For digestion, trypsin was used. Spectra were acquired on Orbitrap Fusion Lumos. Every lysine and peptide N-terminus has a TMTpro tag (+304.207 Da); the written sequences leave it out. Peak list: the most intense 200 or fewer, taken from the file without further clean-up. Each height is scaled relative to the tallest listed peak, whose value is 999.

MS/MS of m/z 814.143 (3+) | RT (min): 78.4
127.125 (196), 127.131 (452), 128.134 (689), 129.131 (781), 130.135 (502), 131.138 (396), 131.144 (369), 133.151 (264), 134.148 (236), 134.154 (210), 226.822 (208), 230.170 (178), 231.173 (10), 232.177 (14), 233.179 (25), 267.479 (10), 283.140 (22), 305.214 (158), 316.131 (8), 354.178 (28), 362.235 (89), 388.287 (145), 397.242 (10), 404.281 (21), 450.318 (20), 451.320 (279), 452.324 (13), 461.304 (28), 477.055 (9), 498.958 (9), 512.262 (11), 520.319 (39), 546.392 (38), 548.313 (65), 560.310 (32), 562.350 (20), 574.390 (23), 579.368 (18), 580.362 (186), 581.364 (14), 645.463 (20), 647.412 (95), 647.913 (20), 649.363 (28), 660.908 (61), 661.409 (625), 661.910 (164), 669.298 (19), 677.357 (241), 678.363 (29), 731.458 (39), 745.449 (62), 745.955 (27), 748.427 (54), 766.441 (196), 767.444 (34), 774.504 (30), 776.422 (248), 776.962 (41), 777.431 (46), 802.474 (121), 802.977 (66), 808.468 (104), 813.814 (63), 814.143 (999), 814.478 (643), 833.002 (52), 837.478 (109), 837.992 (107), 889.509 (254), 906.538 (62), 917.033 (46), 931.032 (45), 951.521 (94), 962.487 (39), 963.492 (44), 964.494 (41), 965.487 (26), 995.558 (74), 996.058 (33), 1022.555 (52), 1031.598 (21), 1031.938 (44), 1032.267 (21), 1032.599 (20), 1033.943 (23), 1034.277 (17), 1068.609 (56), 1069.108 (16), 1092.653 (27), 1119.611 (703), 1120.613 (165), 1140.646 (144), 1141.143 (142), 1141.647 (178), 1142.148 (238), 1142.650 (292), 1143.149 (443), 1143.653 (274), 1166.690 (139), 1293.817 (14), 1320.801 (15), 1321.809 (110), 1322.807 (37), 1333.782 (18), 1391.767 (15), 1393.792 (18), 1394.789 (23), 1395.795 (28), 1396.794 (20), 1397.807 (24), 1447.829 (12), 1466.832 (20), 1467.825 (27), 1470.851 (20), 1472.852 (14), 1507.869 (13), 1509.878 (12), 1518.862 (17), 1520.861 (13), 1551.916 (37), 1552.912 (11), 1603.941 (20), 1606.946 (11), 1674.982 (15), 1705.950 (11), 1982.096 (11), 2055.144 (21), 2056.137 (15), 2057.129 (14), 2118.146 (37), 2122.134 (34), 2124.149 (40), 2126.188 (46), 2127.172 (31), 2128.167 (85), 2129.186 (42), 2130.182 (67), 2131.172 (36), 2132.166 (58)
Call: GWEVLKPANAWEK (very high)
Mods: only the fixed ones | Molecular formula: C96[13C]21H181N21[15N]6O28 | Explained intensity: 72% | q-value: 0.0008 | From protein: Uncharacterized protein (Bd3355, Q6MI24) | Protein positions: 27-39 | Species: Bdellovibrio bacteriovorus | Measured neutral mass: 2439.407 Da | Residues the ladder does not order: none
Fragment assignments:
814.143,prec+++
129.131,tag reporter
1119.611,y7+
128.134,tag reporter
814.478,prec+++ iso1
661.409,b6++
130.135,tag reporter
127.131,tag reporter
131.138,tag reporter
131.144,tag reporter
451.320,y1+
133.151,tag reporter
889.509,b5+
776.422,b4+
677.357,b3+
134.148,tag reporter
134.154,tag reporter
127.125,tag reporter
766.441,y3+
580.362,y2+
1120.613,y7+ iso1
661.910,b6++ iso1
305.214,tag ion
802.474,b9++
1321.809,b6+
837.478,y4+
837.992,b10++
808.468,prec-NH3+++
951.521,y5+
362.235,b1+
995.558,b12++
802.977,b9++ iso1
548.313,b2+
745.449,b8++
748.427,y3-H2O+
1022.555,y6+
833.002,y9++
777.431,b4+ iso1
931.032,b11++
520.319,a2+
546.392,LK internal
1551.916,y8+
1322.807,b6+ iso1
767.444,y3+ iso1
996.058,b12++ iso1
560.310,y7++
774.504,EVLK internal
678.363,b3+ iso1
354.178,PANA internal
649.363,a3+
745.955,b8++ iso1
283.140,PAN internal
645.463,VLK internal
1603.941,b9+
562.350,y2-H2O+
669.298,PANAWE internal
1674.982,b10+
1293.817,a6+
581.364,y2+ iso1
452.324,y1+ iso1
1552.912,y8+ iso1
316.131,WE internal